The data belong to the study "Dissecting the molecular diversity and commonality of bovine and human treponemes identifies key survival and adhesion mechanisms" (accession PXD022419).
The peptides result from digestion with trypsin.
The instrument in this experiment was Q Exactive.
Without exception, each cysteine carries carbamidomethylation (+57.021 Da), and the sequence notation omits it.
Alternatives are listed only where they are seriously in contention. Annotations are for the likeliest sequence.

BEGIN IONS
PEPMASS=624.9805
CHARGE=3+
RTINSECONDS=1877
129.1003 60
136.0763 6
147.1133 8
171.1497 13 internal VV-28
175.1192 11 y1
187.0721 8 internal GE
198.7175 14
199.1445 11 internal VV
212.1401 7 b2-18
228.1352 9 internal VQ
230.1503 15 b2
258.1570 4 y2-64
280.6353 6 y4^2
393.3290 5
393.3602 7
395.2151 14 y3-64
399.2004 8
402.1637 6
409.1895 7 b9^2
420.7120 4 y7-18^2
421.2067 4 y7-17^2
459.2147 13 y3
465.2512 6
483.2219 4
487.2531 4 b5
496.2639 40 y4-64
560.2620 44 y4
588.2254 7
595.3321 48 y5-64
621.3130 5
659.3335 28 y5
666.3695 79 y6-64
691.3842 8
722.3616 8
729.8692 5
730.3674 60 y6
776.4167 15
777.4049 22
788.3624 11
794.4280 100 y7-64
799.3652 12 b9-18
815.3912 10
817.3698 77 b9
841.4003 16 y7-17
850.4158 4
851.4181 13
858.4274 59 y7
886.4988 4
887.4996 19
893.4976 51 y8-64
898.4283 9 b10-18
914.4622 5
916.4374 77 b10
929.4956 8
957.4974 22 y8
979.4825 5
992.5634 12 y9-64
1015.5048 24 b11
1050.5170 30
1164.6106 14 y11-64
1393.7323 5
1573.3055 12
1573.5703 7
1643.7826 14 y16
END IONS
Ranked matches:
1) TKGEAGTGDVVQAVTHM(ox)R (99%)
Molecular formula: C76H129N25O28S | Explained intensity: 74% | Bonds covered: 10 of 17 | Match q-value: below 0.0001 | Source protein: Pyridoxal 5'-phosphate synthase subunit PdxS (pdxS, A0A0B7GZH6)